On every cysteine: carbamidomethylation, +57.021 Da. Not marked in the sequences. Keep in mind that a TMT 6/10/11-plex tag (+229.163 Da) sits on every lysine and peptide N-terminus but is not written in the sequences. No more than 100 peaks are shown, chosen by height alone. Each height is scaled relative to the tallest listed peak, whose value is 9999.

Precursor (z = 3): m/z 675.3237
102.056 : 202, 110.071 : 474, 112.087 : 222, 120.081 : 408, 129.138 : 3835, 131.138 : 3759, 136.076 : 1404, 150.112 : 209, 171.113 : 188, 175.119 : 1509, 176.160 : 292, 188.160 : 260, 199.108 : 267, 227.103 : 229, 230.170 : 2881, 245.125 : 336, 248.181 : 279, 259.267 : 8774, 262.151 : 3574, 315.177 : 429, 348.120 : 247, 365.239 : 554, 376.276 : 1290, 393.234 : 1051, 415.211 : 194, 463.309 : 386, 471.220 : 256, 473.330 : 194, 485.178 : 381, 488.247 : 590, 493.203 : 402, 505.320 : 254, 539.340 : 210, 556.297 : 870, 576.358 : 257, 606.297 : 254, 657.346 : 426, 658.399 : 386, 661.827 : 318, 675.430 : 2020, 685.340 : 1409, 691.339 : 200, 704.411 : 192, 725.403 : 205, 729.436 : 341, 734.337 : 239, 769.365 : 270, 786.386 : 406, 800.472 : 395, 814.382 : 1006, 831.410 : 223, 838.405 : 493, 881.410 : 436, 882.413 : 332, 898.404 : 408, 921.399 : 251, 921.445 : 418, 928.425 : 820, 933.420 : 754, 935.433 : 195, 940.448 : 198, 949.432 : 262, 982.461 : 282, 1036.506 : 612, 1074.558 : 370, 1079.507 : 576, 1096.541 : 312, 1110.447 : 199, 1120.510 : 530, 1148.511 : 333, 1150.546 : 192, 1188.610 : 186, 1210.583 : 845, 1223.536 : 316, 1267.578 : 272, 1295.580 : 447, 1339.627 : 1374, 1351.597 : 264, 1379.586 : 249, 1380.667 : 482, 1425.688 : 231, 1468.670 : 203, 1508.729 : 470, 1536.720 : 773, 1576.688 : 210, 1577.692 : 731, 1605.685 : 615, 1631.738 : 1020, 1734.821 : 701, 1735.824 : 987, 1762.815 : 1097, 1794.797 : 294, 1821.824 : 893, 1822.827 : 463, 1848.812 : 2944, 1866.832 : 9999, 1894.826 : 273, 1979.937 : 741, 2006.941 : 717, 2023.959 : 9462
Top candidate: no peptide assigned
Precursor neutral mass: 2022.949 Da

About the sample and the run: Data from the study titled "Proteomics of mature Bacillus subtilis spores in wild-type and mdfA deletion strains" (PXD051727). Sample organism: Bacillus subtilis PY79. The sample: strain: PY79; material: mature spores; extract: high pH reversed-phase peptide fraction; fraction: 2. Digestion: trypsin. Data acquired on Orbitrap Fusion.